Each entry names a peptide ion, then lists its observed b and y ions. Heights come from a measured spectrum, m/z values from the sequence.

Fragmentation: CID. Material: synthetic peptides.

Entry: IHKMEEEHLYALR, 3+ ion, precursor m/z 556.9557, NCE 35
* 1290.615,50 = y10
* 1159.574,66 = y9
* 1147.556,3 = b9
* 1034.472,18 = b8
* 1030.532,58 = y8
* 901.489,102 = y7
* 897.413,325 = b7
* 778.388,367 = y12++
* 772.446,199 = y6
* 768.371,424 = b6
* 747.874,149 = b12++
* 709.858,10000 = y11++
* 691.332,170 = b11++
* 655.814,128 = b10++
* 645.811,2617 = y10++
* 639.328,125 = b5
* 635.388,906 = y5
* 580.291,244 = y9++
* 574.282,657 = b9++
* 522.303,1401 = y4
* 517.740,677 = b8++
* 515.769,197 = y8++
* 510.286,107 = b4
* 451.248,495 = y7++
* 449.210,29 = b7++
* 386.727,420 = y6++
* 379.245,141 = b3
* 359.240,206 = y3
* 320.168,3 = b5++
* 318.197,13 = y5++
* 288.203,249 = y2
* 251.150,1547 = b2
* 190.126,59 = b3++
* 180.124,5 = y3++
* 175.119,84 = y1

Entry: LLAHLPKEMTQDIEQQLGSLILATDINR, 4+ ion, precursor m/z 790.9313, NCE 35
* 1619.846,51 = b14
* 1436.778,79 = b26++
* 1413.806,27 = y13
* 1377.719,54 = b12
* 1363.723,65 = y24++
* 1322.723,87 = b24++
* 1307.181,20 = y23++
* 1285.747,40 = y12
* 1272.199,301 = b23++
* 1258.655,22 = y22++
* 1236.680,646 = b22++
* 1194.607,177 = y21++
* 1180.138,5757 = b21++
* 1172.663,538 = y11
* 1134.634,190 = b10
* 1130.086,440 = y20++
* 1123.596,9102 = b20++
* 1115.642,1322 = y10
* 1067.054,3413 = b19++
* 1064.566,645 = y19++
* 1028.610,583 = y9
* 1023.538,1978 = b18++
* 1016.545,707 = y27+++
* 1014.042,371 = y18++
* 995.027,1279 = b17++
* 978.850,602 = y26+++
* 958.188,4211 = b26+++
* 955.171,597 = y25+++
* 950.013,750 = y17++
* 938.485,2686 = b16++
* 915.526,3823 = y8
* 909.485,464 = y24+++
* 902.546,422 = b8
* 892.499,133 = y16++
* 882.151,7583 = b24+++
* 874.456,1426 = b15++
* 871.790,648 = y23+++
* 839.439,549 = y22+++
* 824.789,8433 = b22+++
* 810.427,696 = b14++
* 802.442,5435 = y7
* 773.503,4766 = b7
* 771.436,628 = y14++
* 749.400,3430 = b20+++
* 745.905,1191 = b13++
* 711.705,2832 = b19+++
* 707.407,863 = y13++
* 689.363,10000 = b12++
* 689.358,10000 = y6
* 663.687,2043 = b17+++
* 645.408,396 = b6
* 643.377,244 = y12++
* 625.993,1345 = b16+++
* 618.321,7549 = y5
* 586.835,15 = y11++
* 583.306,170 = b15+++
* 567.821,261 = b10++
* 558.325,164 = y10++
* 548.355,394 = b5
* 540.620,139 = b14+++
* 517.297,5830 = b9++
* 517.273,5830 = y4
* 459.911,98 = b12+++
* 458.267,253 = y8++
* 435.271,139 = b4
* 421.569,98 = b11+++
* 402.246,1801 = y3
* 387.255,159 = b7++
* 345.200,197 = b9+++
* 345.182,197 = y6++
* 323.208,94 = b6++
* 301.520,110 = b8+++
* 298.213,165 = b3
* 289.162,834 = y2
* 259.140,24 = y4++
* 258.506,152 = b7+++
* 227.175,87 = b2

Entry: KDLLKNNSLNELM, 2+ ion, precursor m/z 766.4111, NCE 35
* 1403.720,784 = y12
* 1382.764,24 = b12
* 1288.693,775 = y11
* 1269.680,522 = b11
* 1175.609,589 = y10
* 1140.637,2095 = b10
* 1062.525,1798 = y9
* 1026.594,2250 = b9
* 934.430,670 = y8
* 913.510,1990 = b8
* 826.478,820 = b7
* 820.387,405 = y7
* 712.435,1281 = b6
* 706.344,623 = y6
* 702.364,2400 = y12++
* 691.886,10000 = b12++
* 635.344,3657 = b11++
* 619.312,359 = y5
* 598.392,1781 = b5
* 588.308,435 = y10++
* 570.822,877 = b10++
* 506.228,1831 = y4
* 470.297,1982 = b4
* 457.259,247 = b8++
* 392.185,418 = y3
* 357.213,1335 = b3
* 263.142,149 = y2
* 244.129,969 = b2

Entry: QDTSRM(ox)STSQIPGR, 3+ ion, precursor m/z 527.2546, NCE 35
* 1251.563,34 = b11
* 1235.616,149 = y11
* 1138.479,21 = b10
* 1010.421,164 = b9
* 992.483,13 = y9
* 923.389,186 = b8
* 845.448,257 = y8
* 822.341,122 = b7
* 758.416,763 = y7
* 735.309,149 = b6
* 726.349,1272 = y13++
* 703.322,279 = b13++
* 674.812,85 = b12++
* 668.836,5747 = y12++
* 657.368,3142 = y6
* 626.285,2603 = b11++
* 618.312,3835 = y11++
* 588.274,128 = b5
* 574.796,517 = y10++
* 570.336,4226 = y5
* 505.714,2896 = b9++
* 496.745,1315 = y9++
* 462.198,986 = b8++
* 442.277,3228 = y4
* 432.173,182 = b4
* 423.227,313 = y8++
* 411.674,142 = b7++
* 379.711,279 = y7++
* 368.158,152 = b6++
* 345.140,243 = b3
* 329.193,10000 = y3
* 329.188,10000 = y6++
* 294.640,43 = b5++
* 285.672,265 = y5++
* 244.093,428 = b2
* 232.140,204 = y2
* 221.642,311 = y4++
* 175.119,433 = y1
* 165.100,432 = y3++

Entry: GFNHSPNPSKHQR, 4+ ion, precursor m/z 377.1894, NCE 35
* 938.411,37 = b9
* 754.327,245 = b7
* 752.416,15 = y6
* 666.316,79 = b12++
* 655.363,330 = y5
* 651.327,19 = y11++
* 640.284,159 = b6
* 602.286,19 = b11++
* 594.305,60 = y10++
* 568.331,521 = y4
* 543.231,338 = b5
* 533.757,113 = b10++
* 525.776,605 = y9++
* 483.576,222 = y12+++
* 482.260,440 = y8++
* 469.709,44 = b9++
* 456.199,87 = b4
* 440.236,2191 = y3
* 434.553,10000 = y11+++
* 433.733,610 = y7++
* 426.193,46 = b8++
* 401.860,38 = b11+++
* 396.539,388 = y10+++
* 377.667,23 = b7++
* 356.174,1033 = b10+++
* 350.853,277 = y9+++
* 328.185,732 = y5++
* 321.842,470 = y8+++
* 320.646,386 = b6++
* 319.140,212 = b3
* 303.178,577 = y2
* 289.491,41 = y7+++
* 284.669,326 = y4++
* 272.119,106 = b5++
* 251.477,1366 = y6+++
* 228.603,52 = b4++
* 220.622,900 = y3++
* 219.126,37 = y5+++
* 205.097,1066 = b2
* 175.119,278 = y1
* 152.092,13 = y2++

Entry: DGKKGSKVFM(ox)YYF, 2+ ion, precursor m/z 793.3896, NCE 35
* 1420.693,63 = b12
* 1413.724,10 = y11
* 1285.629,787 = y10
* 1257.630,304 = b11
* 1157.534,1429 = y9
* 1100.512,157 = y8
* 1094.566,893 = b10
* 1013.480,383 = y7
* 947.531,875 = b9
* 885.385,107 = y6
* 800.462,363 = b8
* 786.317,215 = y5
* 735.876,5000 = y12++
* 710.850,10000 = b12++
* 707.365,405 = y11++
* 701.394,2167 = b7
* 643.318,755 = y10++
* 639.248,362 = y4
* 629.318,1715 = b11++
* 579.270,181 = y9++
* 573.299,270 = b6
* 547.787,405 = b10++
* 507.244,123 = y7++
* 492.213,301 = y3
* 486.267,164 = b5
* 474.269,558 = b9++
* 429.246,276 = b4
* 351.201,79 = b7++
* 329.150,269 = y2
* 301.151,142 = b3
* 287.153,30 = b6++

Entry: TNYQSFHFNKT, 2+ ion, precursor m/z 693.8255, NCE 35
* 1285.596,28 = y10
* 1267.585,56 = b10
* 1171.553,1003 = y9
* 1139.490,2059 = b9
* 1025.448,2744 = b8
* 1008.490,1420 = y8
* 880.431,3069 = y7
* 878.379,2372 = b7
* 793.399,1476 = y6
* 741.320,939 = b6
* 646.331,3477 = y5
* 643.302,3245 = y10++
* 634.296,10000 = b10++
* 594.252,1591 = b5
* 586.280,5581 = y9++
* 570.249,2045 = b9++
* 513.227,2345 = b8++
* 509.272,2495 = y4
* 507.220,916 = b4
* 397.203,814 = y6++
* 379.161,1627 = b3
* 362.203,1746 = y3
* 248.160,812 = y2
* 216.098,1042 = b2

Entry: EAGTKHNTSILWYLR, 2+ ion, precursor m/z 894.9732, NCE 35
* 1614.828,484 = b14
* 1588.859,26 = y13
* 1531.838,27 = y12
* 1501.743,299 = b13
* 1430.790,217 = y11
* 1338.680,795 = b12
* 1302.695,10000 = y10
* 1165.636,4905 = y9
* 1152.601,884 = b11
* 1051.594,2781 = y8
* 1039.517,553 = b10
* 950.546,1890 = y7
* 926.433,165 = b9
* 863.514,4385 = y6
* 839.401,687 = b8
* 830.452,4492 = y14++
* 794.933,3818 = y13++
* 766.423,943 = y12++
* 751.375,1118 = b13++
* 750.430,2247 = y5
* 738.353,809 = b7
* 715.899,1958 = y11++
* 651.851,4543 = y10++
* 637.346,2336 = y4
* 624.310,408 = b6
* 583.322,72 = y9++
* 526.300,89 = y8++
* 520.262,177 = b10++
* 487.251,962 = b5
* 451.266,2227 = y3
* 420.204,28 = b8++
* 359.156,753 = b4
* 288.203,277 = y2
* 258.108,41 = b3

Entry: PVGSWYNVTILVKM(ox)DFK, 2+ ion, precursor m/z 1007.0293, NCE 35
* 1915.999,149 = y16
* 1866.946,753 = b16
* 1816.930,629 = y15
* 1759.909,383 = y14
* 1719.877,5879 = b15
* 1672.877,1562 = y13
* 1604.850,632 = b14
* 1486.797,5210 = y12
* 1457.815,1005 = b13
* 1329.720,4988 = b12
* 1323.734,5669 = y11
* 1230.652,2913 = b11
* 1209.691,3691 = y10
* 1117.568,2681 = b10
* 1110.623,10000 = y9
* 1009.575,654 = y8
* 958.503,3794 = y16++
* 933.977,2891 = b16++
* 908.969,7153 = y15++
* 903.436,8071 = b8
* 896.491,8311 = y7
* 880.458,1692 = y14++
* 860.442,4224 = b15++
* 836.942,2289 = y13++
* 804.367,2450 = b7
* 802.929,1204 = b14++
* 783.407,4290 = y6
* 743.902,985 = y12++
* 729.411,1569 = b13++
* 690.325,2482 = b6
* 684.339,6392 = y5
* 662.371,1251 = y11++
* 605.349,393 = y10++
* 556.244,2744 = y4
* 527.261,931 = b5
* 505.291,891 = y8++
* 409.208,709 = y3
* 341.182,923 = b4
* 294.181,1198 = y2

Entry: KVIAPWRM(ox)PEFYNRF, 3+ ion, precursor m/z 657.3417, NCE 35
* 1224.656,2 = b10
* 1119.493,49 = y8
* 1095.613,5 = b9
* 998.560,59 = b8
* 972.457,213 = y7
* 921.461,6626 = y14++
* 902.969,97 = b14++
* 875.405,128 = y6
* 871.927,10000 = y13++
* 851.525,129 = b7
* 824.919,40 = b13++
* 815.385,3362 = y12++
* 779.867,5391 = y11++
* 767.897,39 = b12++
* 746.362,302 = y5
* 731.340,151 = y10++
* 695.424,38 = b6
* 686.366,130 = b11++
* 638.301,228 = y9++
* 612.832,151 = b10++
* 599.294,145 = y4
* 548.310,30 = b9++
* 509.345,93 = b5
* 499.784,142 = b8++
* 486.732,87 = y7++
* 438.206,22 = y6++
* 436.230,36 = y3
* 426.266,61 = b7++
* 412.292,544 = b4
* 348.216,47 = b6++
* 341.255,184 = b3
* 322.187,23 = y2
* 300.150,13 = y4++
* 255.176,3 = b5++
* 228.171,189 = b2

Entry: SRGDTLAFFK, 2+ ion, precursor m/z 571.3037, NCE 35
* 995.495,5444 = b9
* 898.467,1385 = y8
* 848.426,10000 = b8
* 841.445,97 = y7
* 726.419,2258 = y6
* 701.358,5679 = b7
* 630.321,1210 = b6
* 625.371,199 = y5
* 517.237,137 = b5
* 512.287,928 = y4
* 498.251,20 = b9++
* 449.737,15 = y8++
* 441.250,2262 = y3
* 424.717,210 = b8++
* 416.189,2499 = b4
* 351.182,126 = b7++
* 315.664,32 = b6++
* 313.189,25 = y5++
* 301.162,93 = b3
* 294.181,3547 = y2
* 259.122,120 = b5++
* 244.140,358 = b2